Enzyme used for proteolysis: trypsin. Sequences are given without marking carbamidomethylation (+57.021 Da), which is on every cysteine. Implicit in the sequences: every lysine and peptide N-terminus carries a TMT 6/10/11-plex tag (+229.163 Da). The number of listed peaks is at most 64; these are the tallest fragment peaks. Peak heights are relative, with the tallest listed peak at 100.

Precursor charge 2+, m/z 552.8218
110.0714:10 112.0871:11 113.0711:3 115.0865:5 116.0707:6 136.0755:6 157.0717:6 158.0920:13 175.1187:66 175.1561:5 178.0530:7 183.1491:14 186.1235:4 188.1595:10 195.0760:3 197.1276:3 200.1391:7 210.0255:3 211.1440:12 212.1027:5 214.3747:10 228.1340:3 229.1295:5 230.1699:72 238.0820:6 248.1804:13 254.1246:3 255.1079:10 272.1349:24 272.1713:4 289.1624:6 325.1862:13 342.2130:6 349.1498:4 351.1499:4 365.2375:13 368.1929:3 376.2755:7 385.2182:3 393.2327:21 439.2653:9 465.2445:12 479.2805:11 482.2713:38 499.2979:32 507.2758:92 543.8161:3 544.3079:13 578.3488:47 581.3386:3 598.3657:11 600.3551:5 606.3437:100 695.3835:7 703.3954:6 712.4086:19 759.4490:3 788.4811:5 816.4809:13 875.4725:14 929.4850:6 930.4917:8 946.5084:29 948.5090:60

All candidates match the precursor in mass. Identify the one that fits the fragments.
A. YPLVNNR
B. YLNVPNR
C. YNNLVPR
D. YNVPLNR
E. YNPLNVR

Option D.

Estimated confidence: very strong, 99%
Marked peaks: [(175.1187, "y1"), (289.1624, "y2"), (499.2979, "y4"), (598.3657, "y5"), (712.4086, "y6"), (393.2327, "b1"), (507.2758, "b2"), (606.3437, "b3"), (703.3954, "b4"), (816.4809, "b5"), (158.0920, "y1-NH3"), (272.1349, "y2-NH3"), (385.2182, "y3-NH3"), (482.2713, "y4-NH3"), (581.3386, "y5-NH3"), (695.3835, "y6-NH3"), (365.2375, "a1"), (479.2805, "a2"), (578.3488, "a3"), (788.4811, "a5"), (543.8161, "precursor-H2O^2"), (544.3079, "precursor-NH3^2"), (183.1491, "internal PL-CO"), (197.1276, "internal VP"), (200.1391, "internal LN-CO"), (211.1440, "internal PL"), (228.1340, "internal LN"), (325.1862, "internal PLN"), (112.0871, "immonium R-NH3"), (136.0755, "immonium Y"), (230.1699, "cleaved tag")]